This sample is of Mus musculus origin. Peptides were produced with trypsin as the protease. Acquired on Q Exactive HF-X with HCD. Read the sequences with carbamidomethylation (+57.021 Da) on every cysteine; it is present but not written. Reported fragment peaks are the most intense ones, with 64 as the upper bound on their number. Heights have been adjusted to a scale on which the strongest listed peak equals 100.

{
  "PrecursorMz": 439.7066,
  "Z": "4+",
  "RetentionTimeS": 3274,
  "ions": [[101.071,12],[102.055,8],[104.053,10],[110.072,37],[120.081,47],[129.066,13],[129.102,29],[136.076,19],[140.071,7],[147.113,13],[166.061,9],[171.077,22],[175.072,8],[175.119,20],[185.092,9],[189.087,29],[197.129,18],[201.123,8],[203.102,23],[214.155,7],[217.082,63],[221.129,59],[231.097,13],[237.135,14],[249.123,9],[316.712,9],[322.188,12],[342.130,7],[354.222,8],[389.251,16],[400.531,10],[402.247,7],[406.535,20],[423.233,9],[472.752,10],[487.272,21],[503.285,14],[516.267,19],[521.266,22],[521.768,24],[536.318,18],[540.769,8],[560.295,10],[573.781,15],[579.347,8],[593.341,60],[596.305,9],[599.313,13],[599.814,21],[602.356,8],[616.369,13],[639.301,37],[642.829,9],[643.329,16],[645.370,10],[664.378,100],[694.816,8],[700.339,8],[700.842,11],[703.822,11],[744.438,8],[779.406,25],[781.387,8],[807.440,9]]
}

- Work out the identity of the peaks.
  175.119 is y1+ +R; 322.188 is y2+ +F; 807.440 is y6+; 472.752 is y7++ +H; 516.267 is y8++ +S; 573.781 is y9++ +D; 639.301 is y10++ +M; 703.822 is y11++ +E; 249.123 is b2+ +TF; 694.816 is y11-H2O++; 221.129 is a2+; 102.055 is Imm-E; 104.053 is Imm-M; 110.072 is Imm-H; 120.081 is Imm-F

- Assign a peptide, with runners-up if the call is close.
  1) TFTEMDSHEEKVFR | 0.99

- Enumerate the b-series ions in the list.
  b2.

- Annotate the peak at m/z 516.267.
  The identity of the m/z 516.267 peak is y8++: the last 8 residues (SHEEKVFR), charge 2+.